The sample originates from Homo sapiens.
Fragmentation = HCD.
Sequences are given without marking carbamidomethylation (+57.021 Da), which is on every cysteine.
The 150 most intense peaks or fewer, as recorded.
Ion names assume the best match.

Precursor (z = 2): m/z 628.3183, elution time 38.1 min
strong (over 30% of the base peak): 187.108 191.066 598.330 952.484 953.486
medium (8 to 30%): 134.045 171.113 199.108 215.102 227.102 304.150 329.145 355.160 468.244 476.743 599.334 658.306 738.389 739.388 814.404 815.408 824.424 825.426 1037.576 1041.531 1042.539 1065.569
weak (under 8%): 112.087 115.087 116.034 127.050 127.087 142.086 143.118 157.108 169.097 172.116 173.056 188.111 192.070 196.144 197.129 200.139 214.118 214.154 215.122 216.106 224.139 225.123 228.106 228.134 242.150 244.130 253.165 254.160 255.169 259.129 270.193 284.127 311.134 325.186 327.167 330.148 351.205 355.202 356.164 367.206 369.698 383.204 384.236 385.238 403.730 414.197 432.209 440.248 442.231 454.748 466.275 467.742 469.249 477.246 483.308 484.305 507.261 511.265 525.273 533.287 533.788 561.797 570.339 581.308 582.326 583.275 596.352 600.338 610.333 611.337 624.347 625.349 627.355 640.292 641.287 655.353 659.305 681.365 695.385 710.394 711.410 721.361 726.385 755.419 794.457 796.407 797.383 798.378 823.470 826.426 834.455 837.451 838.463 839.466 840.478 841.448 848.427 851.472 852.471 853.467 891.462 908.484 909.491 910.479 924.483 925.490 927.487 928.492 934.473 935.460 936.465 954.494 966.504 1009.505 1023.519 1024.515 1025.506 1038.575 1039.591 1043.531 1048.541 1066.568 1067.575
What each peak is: y1 = 134.05; y2 = 191.07; y3 = 304.15; y4 = 432.21; y6 = 658.31; y7 = 814.40; y8 = 927.49; y9 = 1041.53; b2 = 215.10; b3 = 329.15; b4 = 442.23; b5 = 598.33; b6 = 695.39; b7 = 824.42; b8 = 952.48; b8++ = 476.74; b9 = 1065.57; b9++ = 533.29; b10++ = 561.80; y1-H2O = 116.03; y2-H2O = 173.06; y4-H2O = 414.20; y6-H2O = 640.29; y7-NH3 = 797.38; y9-H2O = 1023.52; b3-H2O = 311.13; b5-NH3 = 581.31; b8-H2O = 934.47; b8-NH3 = 935.46; b8-H2O++ = 467.74; b9-NH3 = 1048.54; a2 = 187.11; a5 = 570.34; a8 = 924.48; a9 = 1037.58; int LG-CO = 143.12; int LG = 171.11; int PE-CO = 199.11; int NL-CO = 200.14; int VN = 214.12; int QL-CO = 214.15; int PE = 227.10; int NL = 228.13; int QL = 242.15; int RP = 254.16; int LR = 270.19; int PEQ = 355.16; int RPE = 383.20; int NLR = 384.24; int PEQL = 468.24; int RPEQ = 511.27; Imm-R-NH3 = 112.09; int LG isotope = 172.12; a2 isotope = 188.11; y2 isotope = 192.07; b2 isotope = 216.11; int PE isotope = 228.11; b3 isotope = 330.15; int PEQ isotope = 356.16; int NLR isotope = 385.24; int PEQL isotope = 469.25; b8++ isotope = 477.25; b9++ isotope = 533.79; b5 isotope = 599.33; b5 2nd isotope = 600.34; y6 isotope = 659.31; y7 isotope = 815.41; b7 isotope = 825.43; b7 2nd isotope = 826.43; a8 isotope = 925.49; y8 isotope = 928.49; b8-NH3 isotope = 936.47; b8 isotope = 953.49; b8 2nd isotope = 954.49; a9 isotope = 1038.58; y9 isotope = 1042.54; b9 isotope = 1066.57; b9 2nd isotope = 1067.58
Putative peptide: DVNLRPEQLGD
Estimated probability: 0.99
Molecular formula: C52H86N16O20; Error: +1.3 ppm; Explained intensity: 78%; Bonds covered: 9 of 10; Organism: Homo sapiens; Precursor neutral mass: 1254.622 Da